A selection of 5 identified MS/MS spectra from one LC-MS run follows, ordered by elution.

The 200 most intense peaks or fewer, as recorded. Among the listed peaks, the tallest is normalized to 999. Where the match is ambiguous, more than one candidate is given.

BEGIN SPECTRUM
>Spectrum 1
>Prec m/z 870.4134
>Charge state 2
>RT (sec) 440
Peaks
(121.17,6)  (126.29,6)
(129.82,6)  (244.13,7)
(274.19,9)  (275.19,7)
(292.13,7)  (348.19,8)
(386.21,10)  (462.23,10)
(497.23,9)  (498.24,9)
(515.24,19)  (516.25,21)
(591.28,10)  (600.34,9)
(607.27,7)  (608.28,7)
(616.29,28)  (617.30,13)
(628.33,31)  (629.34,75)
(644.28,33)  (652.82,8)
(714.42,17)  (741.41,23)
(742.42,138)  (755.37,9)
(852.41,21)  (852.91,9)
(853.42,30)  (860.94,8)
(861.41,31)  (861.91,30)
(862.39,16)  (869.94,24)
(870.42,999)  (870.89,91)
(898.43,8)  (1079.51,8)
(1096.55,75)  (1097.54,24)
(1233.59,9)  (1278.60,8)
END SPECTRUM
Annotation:
m/z 348.19: y3
m/z 462.23: y4
m/z 591.28: y5
m/z 616.29: a6
m/z 617.30: y11 2+
m/z 644.28: b6
m/z 652.82: y12 2+
m/z 861.41: prec-H2O 2+
m/z 861.91: prec-H2O 2+ isotope
m/z 898.43: y8
m/z 1079.51: y10-NH3
m/z 1096.55: y10
m/z 1233.59: y11
m/z 1278.60: b12
Sequences that fit:
#1 GSYQAHPTAHVENNSK, 0.90
Formula: C73H110N24O26
Error: +5.7 ppm
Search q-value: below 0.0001
Source protein: Bacterial transferase hexapeptide repeat (MMP0350, Q6M0C1)

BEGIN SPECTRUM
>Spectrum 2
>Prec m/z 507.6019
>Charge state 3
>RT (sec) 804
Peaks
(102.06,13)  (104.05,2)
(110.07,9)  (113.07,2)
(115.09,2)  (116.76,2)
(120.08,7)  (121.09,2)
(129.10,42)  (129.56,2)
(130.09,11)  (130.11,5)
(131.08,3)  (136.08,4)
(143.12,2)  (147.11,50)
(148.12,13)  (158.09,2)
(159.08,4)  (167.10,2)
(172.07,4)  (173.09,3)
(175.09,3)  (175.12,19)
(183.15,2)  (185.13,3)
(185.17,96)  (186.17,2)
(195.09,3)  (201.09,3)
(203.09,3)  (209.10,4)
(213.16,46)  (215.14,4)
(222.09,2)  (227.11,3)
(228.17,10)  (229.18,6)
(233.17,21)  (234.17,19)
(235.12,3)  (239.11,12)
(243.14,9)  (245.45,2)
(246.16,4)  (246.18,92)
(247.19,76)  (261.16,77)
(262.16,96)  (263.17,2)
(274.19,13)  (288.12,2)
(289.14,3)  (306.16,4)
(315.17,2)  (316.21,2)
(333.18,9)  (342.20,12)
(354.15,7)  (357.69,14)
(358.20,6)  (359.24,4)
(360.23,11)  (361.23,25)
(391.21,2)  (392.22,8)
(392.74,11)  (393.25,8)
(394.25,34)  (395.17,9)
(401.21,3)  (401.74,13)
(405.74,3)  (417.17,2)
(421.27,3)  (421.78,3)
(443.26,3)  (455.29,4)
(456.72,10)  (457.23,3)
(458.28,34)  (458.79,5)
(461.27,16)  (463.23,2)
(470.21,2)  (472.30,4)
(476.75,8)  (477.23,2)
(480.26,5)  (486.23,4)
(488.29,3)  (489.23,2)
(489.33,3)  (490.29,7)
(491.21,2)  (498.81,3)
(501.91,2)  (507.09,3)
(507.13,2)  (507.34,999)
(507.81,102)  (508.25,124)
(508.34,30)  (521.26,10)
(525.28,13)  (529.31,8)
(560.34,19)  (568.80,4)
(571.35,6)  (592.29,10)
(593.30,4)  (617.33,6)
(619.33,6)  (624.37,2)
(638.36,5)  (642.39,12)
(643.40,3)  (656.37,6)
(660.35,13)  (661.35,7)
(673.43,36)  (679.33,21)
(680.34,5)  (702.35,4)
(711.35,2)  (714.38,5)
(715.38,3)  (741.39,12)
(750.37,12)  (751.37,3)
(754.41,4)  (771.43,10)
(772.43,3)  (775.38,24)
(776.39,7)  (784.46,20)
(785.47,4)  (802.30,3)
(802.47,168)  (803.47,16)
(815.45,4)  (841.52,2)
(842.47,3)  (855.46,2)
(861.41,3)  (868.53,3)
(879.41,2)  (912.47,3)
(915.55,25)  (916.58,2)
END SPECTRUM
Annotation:
m/z 102.06: Imm-E
m/z 129.10: y1-H2O
m/z 130.09: y1-NH3
m/z 130.11: y1-H2O isotope
m/z 147.11: y1
m/z 148.12: y1 isotope
m/z 392.22: y4
m/z 521.26: y5
m/z 571.35: b5
m/z 592.29: y6
m/z 593.30: y6 isotope
m/z 624.37: b6-H2O
m/z 642.39: b6
m/z 679.33: y7
m/z 680.34: y7 isotope
m/z 750.37: y8
m/z 751.37: y8 isotope
m/z 754.41: b7-NH3
m/z 771.43: b7
m/z 772.43: b7 isotope
m/z 879.41: y9
m/z 912.47: b9-NH3
Sequences that fit:
#1 KIISEAEASAESSAK, 0.90
Formula: C63H109N17O26
Error: +7.2 ppm
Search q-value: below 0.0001
Source protein: A1A0 ATPase, subunit H (atpH, Q6LYF3)
Probably mixed in: VIELVKGEK, 2+, precursor 507.82. Ions: b2 213.16, y3 333.18, b3 342.20, b4 455.29, y4 461.27, y5 560.34, y6 673.43, y7 802.47, y8 915.55

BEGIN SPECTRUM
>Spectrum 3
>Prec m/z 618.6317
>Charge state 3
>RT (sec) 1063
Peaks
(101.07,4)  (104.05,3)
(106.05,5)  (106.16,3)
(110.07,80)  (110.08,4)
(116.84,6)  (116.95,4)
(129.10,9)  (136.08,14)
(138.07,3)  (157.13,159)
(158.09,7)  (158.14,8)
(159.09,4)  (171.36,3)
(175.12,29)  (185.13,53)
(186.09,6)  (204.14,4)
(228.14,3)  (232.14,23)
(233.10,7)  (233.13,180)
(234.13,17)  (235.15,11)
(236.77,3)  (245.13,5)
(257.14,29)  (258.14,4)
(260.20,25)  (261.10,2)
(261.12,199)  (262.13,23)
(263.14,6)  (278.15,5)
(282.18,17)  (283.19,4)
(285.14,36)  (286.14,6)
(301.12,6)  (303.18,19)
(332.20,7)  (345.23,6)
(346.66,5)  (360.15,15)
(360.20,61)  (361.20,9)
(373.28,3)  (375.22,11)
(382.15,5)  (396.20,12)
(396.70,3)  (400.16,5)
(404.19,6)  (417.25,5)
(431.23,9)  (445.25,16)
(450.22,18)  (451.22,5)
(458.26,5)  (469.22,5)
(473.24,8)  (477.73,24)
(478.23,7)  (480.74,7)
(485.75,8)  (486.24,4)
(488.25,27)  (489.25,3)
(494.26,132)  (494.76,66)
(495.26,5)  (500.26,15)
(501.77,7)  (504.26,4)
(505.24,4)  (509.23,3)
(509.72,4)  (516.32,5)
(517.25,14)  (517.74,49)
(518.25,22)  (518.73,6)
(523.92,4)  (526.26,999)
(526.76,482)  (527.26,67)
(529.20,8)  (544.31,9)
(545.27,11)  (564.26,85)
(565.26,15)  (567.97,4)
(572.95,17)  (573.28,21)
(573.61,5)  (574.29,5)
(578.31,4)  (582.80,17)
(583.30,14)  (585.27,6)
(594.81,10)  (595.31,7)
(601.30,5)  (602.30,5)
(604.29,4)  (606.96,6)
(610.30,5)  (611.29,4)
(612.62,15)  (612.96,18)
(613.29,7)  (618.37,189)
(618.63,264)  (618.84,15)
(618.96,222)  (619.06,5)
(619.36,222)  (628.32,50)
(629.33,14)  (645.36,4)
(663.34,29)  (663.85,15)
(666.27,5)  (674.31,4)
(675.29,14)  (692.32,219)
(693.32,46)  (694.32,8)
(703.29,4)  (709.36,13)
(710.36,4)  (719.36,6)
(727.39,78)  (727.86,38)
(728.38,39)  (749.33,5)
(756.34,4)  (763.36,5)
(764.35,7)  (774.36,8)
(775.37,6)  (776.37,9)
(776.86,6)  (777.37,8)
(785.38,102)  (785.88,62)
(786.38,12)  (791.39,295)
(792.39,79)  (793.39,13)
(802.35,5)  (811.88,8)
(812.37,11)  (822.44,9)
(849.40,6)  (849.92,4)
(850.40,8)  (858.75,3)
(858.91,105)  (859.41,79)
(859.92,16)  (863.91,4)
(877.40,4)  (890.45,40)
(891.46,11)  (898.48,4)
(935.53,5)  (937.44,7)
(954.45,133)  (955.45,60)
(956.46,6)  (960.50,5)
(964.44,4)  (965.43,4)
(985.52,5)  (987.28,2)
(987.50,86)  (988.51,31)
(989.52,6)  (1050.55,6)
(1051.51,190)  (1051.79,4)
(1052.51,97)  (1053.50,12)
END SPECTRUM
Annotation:
m/z 110.07: Imm-H
m/z 158.09: y1-NH3
m/z 159.09: Imm-W
m/z 175.12: y1
m/z 232.14: y2
m/z 257.14: a2
m/z 258.14: a2 isotope
m/z 285.14: b2
m/z 286.14: b2 isotope
m/z 382.15: b3-H2O
m/z 400.16: b3
m/z 458.26: y8 2+
m/z 501.77: y9 2+
m/z 523.92: y13 3+
m/z 529.20: b4
m/z 545.27: y5
m/z 572.95: y14 3+
m/z 573.28: y14 3+ isotope
m/z 573.61: y14 3+ 2nd isotope
m/z 594.81: y10 2+
m/z 595.31: y10 2+ isotope
m/z 612.62: prec-H2O 3+
m/z 612.96: prec-H2O 3+ isotope
m/z 613.29: prec-H2O 3+ 2nd isotope
m/z 618.63: prec 3+
m/z 618.96: prec 3+ isotope
m/z 663.34: y11 2+
m/z 663.85: y11 2+ isotope
m/z 727.86: y12 2+
m/z 776.37: y13-H2O 2+
m/z 776.86: y13-NH3 2+
m/z 777.37: y13-NH3 2+ isotope
m/z 785.38: y13 2+
m/z 785.88: y13 2+ isotope
m/z 786.38: y13 2+ 2nd isotope
m/z 811.88: b13 2+
m/z 850.40: y14-NH3 2+
m/z 858.91: y14 2+
m/z 859.41: y14 2+ isotope
m/z 859.92: y14 2+ 2nd isotope
m/z 898.48: y8-NH3
Sequences that fit:
#1 HFDEHWSTLRPSEGR, 0.90
Formula: C81H116N26O25
Error: +6.9 ppm
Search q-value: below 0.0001
Source protein: Fumarate reductase iron-sulfur subunit (DVU_2674, Q728C9)

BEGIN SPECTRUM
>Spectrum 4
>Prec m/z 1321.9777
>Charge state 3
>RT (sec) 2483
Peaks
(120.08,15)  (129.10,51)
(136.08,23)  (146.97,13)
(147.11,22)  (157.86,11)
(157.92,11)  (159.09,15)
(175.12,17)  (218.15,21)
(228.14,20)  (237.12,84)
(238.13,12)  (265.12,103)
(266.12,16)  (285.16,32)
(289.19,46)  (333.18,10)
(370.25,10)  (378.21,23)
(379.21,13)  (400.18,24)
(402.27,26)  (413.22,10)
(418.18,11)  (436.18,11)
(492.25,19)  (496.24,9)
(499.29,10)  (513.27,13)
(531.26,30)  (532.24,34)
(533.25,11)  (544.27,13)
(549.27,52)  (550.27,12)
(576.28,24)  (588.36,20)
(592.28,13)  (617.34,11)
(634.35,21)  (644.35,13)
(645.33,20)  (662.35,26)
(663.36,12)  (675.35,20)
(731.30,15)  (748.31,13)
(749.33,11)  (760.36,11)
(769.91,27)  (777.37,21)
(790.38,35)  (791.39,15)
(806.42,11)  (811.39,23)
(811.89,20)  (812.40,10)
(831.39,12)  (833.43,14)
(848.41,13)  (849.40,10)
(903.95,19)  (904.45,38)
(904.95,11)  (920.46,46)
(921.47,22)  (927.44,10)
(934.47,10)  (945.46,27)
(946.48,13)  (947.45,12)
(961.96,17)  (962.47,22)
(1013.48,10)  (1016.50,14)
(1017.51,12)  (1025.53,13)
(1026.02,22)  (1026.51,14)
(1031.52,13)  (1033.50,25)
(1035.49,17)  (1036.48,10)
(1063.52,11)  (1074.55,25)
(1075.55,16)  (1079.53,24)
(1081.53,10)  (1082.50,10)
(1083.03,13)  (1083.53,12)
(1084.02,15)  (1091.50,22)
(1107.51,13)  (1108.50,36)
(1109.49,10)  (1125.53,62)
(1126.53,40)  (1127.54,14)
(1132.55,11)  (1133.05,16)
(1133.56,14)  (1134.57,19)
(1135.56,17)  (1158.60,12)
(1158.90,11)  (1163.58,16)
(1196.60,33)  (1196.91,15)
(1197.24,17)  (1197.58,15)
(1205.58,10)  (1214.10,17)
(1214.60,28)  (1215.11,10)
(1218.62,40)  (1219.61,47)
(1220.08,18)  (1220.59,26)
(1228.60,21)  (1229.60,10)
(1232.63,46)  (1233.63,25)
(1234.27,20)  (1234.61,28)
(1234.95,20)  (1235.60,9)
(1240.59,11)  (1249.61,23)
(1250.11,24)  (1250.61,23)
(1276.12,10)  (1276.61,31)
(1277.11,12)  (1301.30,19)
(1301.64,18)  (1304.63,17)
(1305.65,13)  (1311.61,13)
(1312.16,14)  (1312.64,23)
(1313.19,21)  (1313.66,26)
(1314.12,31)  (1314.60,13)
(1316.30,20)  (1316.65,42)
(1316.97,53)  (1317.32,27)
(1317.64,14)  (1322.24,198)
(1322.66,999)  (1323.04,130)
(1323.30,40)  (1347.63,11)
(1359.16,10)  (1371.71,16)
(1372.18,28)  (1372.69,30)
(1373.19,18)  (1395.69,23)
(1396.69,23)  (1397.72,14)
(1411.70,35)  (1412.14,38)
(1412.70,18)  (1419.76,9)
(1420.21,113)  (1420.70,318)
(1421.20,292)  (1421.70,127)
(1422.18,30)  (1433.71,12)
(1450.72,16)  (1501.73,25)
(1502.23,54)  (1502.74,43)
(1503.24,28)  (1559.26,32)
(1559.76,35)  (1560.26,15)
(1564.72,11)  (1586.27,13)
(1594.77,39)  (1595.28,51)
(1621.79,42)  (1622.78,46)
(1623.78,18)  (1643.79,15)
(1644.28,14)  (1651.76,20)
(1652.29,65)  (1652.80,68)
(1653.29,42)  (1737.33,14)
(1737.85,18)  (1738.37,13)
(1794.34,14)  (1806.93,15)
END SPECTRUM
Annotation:
m/z 120.08: Imm-F
m/z 129.10: y1-H2O
m/z 136.08: Imm-Y
m/z 147.11: y1
m/z 159.09: Imm-W
m/z 218.15: y2
m/z 228.14: internal IN
m/z 237.12: a2
m/z 238.13: a2 isotope
m/z 265.12: b2
m/z 266.12: b2 isotope
m/z 285.16: internal ING
m/z 289.19: y3
m/z 378.21: b3
m/z 400.18: internal NGID
m/z 402.27: y4
m/z 413.22: internal PPFA
m/z 492.25: b4
m/z 531.26: b5-H2O
m/z 532.24: b5-NH3
m/z 533.25: b5-NH3 isotope
m/z 549.27: b5
m/z 550.27: b5 isotope
m/z 576.28: internal PPFAY
m/z 588.36: y5
m/z 634.35: a6
m/z 644.35: b6-H2O
m/z 645.33: b6-NH3
m/z 662.35: b6
m/z 663.36: b6 isotope
m/z 675.35: internal PPFAYV
m/z 760.36: b7-NH3
m/z 777.37: b7
m/z 811.39: y15 2+
m/z 811.89: y15 2+ isotope
m/z 812.40: y15 2+ 2nd isotope
m/z 831.39: b8-NH3
m/z 833.43: y7
m/z 848.41: b8
m/z 903.95: y17 2+
m/z 904.45: y17 2+ isotope
m/z 904.95: y17 2+ 2nd isotope
m/z 920.46: y8
m/z 921.47: y8 isotope
m/z 934.47: a9
m/z 962.47: b9
m/z 1013.48: b18-NH3 2+
m/z 1016.50: y19-H2O 2+
m/z 1025.53: y19 2+
m/z 1026.02: y19 2+ isotope
m/z 1035.49: y9
m/z 1079.53: b19 2+
m/z 1083.03: y20 2+
m/z 1083.53: y20 2+ isotope
m/z 1107.51: b10-H2O
m/z 1108.50: b10-NH3
m/z 1125.53: b10
m/z 1126.53: b10 isotope
m/z 1132.55: y21 2+
m/z 1133.05: y21 2+ isotope
m/z 1133.56: y21 2+ 2nd isotope
m/z 1134.57: y10
m/z 1163.58: b21-NH3 2+
m/z 1205.58: y22-NH3 2+
m/z 1214.10: y22 2+
m/z 1214.60: y22 2+ isotope
m/z 1215.11: y22 2+ 2nd isotope
m/z 1220.59: b22 2+
m/z 1240.59: y23-H2O 2+
m/z 1249.61: y11
m/z 1250.61: y11 isotope
m/z 1276.12: b24-NH3 2+
m/z 1314.12: y24-H2O 2+
m/z 1316.30: prec-NH3 3+
m/z 1411.70: y26-NH3 2+
m/z 1420.21: y26 2+
m/z 1420.70: y26 2+ isotope
m/z 1421.20: y26 2+ 2nd isotope
m/z 1421.70: y26 2+ 3rd isotope
m/z 1501.73: y27 2+
m/z 1502.23: y27 2+ isotope
m/z 1502.74: y27 2+ 2nd isotope
m/z 1503.24: y27 2+ 3rd isotope
m/z 1621.79: y15
m/z 1622.78: b30-H2O 2+
m/z 1651.76: y30 2+
m/z 1806.93: y17
Sequences that fit:
#1 TYINGIDANYPPFAYVDKDGKPAGFDVDSMNWIAAK, 0.99
Formula: C182H263N43O55S
Error: +7.2 ppm
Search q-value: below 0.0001
Source protein: Amino acid ABC transporter, periplasmic amino acid-binding protein (DVU_0386, Q72F29)

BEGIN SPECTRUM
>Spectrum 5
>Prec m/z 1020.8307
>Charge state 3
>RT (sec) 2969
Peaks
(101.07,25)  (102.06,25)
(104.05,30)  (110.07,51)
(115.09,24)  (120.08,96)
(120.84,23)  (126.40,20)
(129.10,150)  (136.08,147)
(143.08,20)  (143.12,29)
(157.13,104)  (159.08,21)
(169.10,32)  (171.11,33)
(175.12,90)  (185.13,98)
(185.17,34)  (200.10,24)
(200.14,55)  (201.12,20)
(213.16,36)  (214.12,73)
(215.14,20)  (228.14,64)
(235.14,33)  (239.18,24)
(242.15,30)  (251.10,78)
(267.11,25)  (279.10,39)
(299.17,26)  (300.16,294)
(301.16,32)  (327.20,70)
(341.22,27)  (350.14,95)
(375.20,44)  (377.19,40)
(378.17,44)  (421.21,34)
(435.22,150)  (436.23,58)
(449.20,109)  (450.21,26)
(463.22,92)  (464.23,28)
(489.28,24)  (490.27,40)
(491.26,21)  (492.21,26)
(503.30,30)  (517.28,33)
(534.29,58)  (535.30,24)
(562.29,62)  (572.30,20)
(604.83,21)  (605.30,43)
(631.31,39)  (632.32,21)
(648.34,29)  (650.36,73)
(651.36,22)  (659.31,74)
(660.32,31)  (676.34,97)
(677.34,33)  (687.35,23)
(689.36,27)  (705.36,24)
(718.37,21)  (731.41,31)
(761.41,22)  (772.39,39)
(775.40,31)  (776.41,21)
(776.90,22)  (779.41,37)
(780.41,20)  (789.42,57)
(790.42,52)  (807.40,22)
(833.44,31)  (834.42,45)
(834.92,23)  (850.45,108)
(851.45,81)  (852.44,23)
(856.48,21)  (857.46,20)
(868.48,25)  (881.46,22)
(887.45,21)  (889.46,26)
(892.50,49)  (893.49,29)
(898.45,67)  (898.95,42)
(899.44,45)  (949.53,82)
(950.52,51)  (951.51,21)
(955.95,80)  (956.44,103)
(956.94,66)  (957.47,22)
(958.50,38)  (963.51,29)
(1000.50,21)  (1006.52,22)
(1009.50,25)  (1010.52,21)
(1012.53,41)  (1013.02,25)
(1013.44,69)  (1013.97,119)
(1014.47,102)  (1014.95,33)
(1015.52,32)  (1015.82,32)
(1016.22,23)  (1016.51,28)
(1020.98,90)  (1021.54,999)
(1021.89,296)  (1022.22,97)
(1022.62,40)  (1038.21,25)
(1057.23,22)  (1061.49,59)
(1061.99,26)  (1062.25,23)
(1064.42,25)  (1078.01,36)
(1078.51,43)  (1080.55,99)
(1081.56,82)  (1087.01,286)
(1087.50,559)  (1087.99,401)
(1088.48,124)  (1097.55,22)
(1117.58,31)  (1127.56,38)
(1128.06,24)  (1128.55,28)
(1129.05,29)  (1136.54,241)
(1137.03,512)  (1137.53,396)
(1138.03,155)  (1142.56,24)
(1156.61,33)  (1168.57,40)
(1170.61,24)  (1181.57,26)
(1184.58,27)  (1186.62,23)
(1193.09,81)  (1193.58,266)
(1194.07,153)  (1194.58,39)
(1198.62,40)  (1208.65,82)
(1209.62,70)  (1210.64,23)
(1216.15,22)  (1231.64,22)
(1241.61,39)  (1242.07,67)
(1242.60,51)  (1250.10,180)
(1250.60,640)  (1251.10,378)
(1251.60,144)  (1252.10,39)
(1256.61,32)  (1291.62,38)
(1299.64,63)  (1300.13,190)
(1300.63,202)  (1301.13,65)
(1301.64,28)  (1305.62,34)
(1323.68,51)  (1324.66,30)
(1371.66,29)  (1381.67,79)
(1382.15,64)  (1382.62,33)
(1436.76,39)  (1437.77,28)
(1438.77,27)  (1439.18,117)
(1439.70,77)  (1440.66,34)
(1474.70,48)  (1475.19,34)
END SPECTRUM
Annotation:
m/z 102.06: Imm-E
m/z 104.05: Imm-M
m/z 120.08: Imm-F
m/z 136.08: Imm-Y
m/z 157.13: a2
m/z 175.12: y1
m/z 185.13: b2
m/z 300.16: b3
m/z 301.16: b3 isotope
m/z 327.20: internal VNL
m/z 350.14: internal ADY
m/z 375.20: y3
m/z 377.19: internal YVN
m/z 378.17: internal DYV
m/z 435.22: a4
m/z 436.23: a4 isotope
m/z 449.20: internal ADYV
m/z 450.21: internal ADYV isotope
m/z 463.22: b4
m/z 464.23: b4 isotope
m/z 490.27: internal YVNL
m/z 492.21: internal DYVN
m/z 503.30: y4
m/z 534.29: a5
m/z 535.30: a5 isotope
m/z 562.29: b5
m/z 604.83: y10 2+
m/z 650.36: y5
m/z 651.36: y5 isotope
m/z 659.31: b6-NH3
m/z 676.34: b6
m/z 677.34: b6 isotope
m/z 761.41: y6-H2O
m/z 772.39: b7-NH3
m/z 779.41: y6
m/z 780.41: y6 isotope
m/z 789.42: b7
m/z 790.42: b7 isotope
m/z 850.45: y7
m/z 851.45: y7 isotope
m/z 898.45: y15 2+
m/z 898.95: y15 2+ isotope
m/z 899.44: y15 2+ 2nd isotope
m/z 949.53: y8
m/z 955.95: y16 2+
m/z 956.44: y16 2+ isotope
m/z 956.94: y16 2+ 2nd isotope
m/z 1013.44: y17 2+
m/z 1078.01: y18-H2O 2+
m/z 1078.51: y18-H2O 2+ isotope
m/z 1080.55: y9
m/z 1081.56: y9 isotope
m/z 1087.01: y18 2+
m/z 1136.54: y19 2+
m/z 1137.03: y19 2+ isotope
m/z 1137.53: y19 2+ 2nd isotope
m/z 1138.03: y19 2+ 3rd isotope
m/z 1193.09: y20 2+
m/z 1208.65: y10
m/z 1241.61: y21-NH3 2+
m/z 1250.10: y21 2+
m/z 1299.64: y22 2+
m/z 1323.68: y11
m/z 1436.76: y12
m/z 1437.77: y12 isotope
m/z 1438.77: y12 2nd isotope
Sequences that fit:
#1 IADYVNLVFDDEDDLDKMVAEFKAER, 0.99
Formula: C135H206N32O47S
Error: +8.8 ppm
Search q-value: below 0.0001
Source protein: S-layer protein (TIGR01564 family) (MMP0569, Q6LZQ5)

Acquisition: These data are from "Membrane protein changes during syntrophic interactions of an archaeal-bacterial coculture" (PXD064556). The study covers Nitratidesulfovibrio vulgaris str. Hildenborough and Methanococcus maripaludis S2. Recorded for this sample: material: whole cells; medium: CCMA medium, anaerobic, 37 °C; time: stationary phase. Digestion of the proteins employed trypsin. Instrument: Orbitrap Exploris 480; fragmentation: HCD.